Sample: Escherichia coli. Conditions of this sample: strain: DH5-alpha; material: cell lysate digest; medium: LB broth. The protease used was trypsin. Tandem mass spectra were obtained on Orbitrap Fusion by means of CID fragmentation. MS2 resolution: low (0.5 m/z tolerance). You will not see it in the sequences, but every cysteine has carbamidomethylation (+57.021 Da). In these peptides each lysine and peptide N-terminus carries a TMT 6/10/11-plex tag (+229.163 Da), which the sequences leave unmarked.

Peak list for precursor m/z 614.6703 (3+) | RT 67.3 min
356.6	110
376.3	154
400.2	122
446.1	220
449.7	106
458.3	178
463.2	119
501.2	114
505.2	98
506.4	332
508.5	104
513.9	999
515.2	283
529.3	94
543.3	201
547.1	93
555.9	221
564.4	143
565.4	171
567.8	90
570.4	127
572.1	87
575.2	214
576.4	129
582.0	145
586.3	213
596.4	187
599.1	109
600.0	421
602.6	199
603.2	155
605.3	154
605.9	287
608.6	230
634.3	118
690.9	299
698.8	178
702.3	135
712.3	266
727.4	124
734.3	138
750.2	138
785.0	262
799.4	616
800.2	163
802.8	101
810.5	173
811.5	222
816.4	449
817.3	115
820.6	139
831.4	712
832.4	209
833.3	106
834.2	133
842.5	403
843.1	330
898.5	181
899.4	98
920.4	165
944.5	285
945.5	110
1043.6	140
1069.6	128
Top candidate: DIPFELVSHEGLTR
Estimated confidence: 99%
Competing matches: -
Modified residues: only the fixed ones
Calculated monoisotopic mass: 1840.9886 Da
Mass error: +0.3 ppm
Share of listed intensity explained: 34%
Cleavages seen: 9 of 13
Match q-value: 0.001
Species: Escherichia coli
Termini: one end was not made by the enzyme
Peak assignments: y4 446.1; y5 +E 575.2; y6 +H 712.3; y7 +S 799.4; y7(2+) 400.2; y8 +V 898.5; y8(2+) 449.7; y9(2+) +L 506.4; b2 +DI 458.3; b4 +PF 702.3; b5 +E 831.4; b6 +L 944.5; b7 +V 1043.6; b9(2+) +SH 634.3; b10(2+) +E 698.8; b11(2+) +G 727.4; y7 isotope 800.2; b5 isotope 832.4; y8 isotope 899.4; b6 isotope 945.5